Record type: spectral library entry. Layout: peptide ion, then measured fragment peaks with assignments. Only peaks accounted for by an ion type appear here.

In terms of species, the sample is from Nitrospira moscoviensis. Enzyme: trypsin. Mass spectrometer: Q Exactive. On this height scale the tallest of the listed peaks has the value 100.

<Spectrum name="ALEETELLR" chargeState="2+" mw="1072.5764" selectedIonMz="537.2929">
<x>84.045 86.097 102.055 112.087 157.133 158.092 175.118 185.127 213.085 215.137 231.096 241.079 243.133 259.091 271.175 288.201 314.169 316.189 342.128 344.180 360.138 384.257 401.284 512.315 530.325 631.374 742.404 760.415 871.447 872.434 889.457</x>
<abundance>5 72 10 2 100 2 22 39 4 8 7 5 6 3 4 9 3 2 6 2 3 2 15 2 10 25 5 24 8 3 39</abundance>
<ion>"immonium E-H2O" "immonium L/I" "immonium E" "immonium R-NH3" "a2+" "y1-NH3+" "y1+" "b2+" "int(ET-H2O)" "int(LE-CO)" "int(ET)" "int(EE-H2O)" "int(LE)" "int(EE)" "y2-NH3+" "y2+" "b3+" "y5++" "int(EET-H2O)" "int(TEL)" "int(EET)" "y3-NH3+" "y3+" "y4-H2O+" "y4+" "y5+" "y6-H2O+" "y6+" "y7-H2O+" "y7-NH3+" "y7+"</ion>
</Spectrum>
Chance of being right: 0.99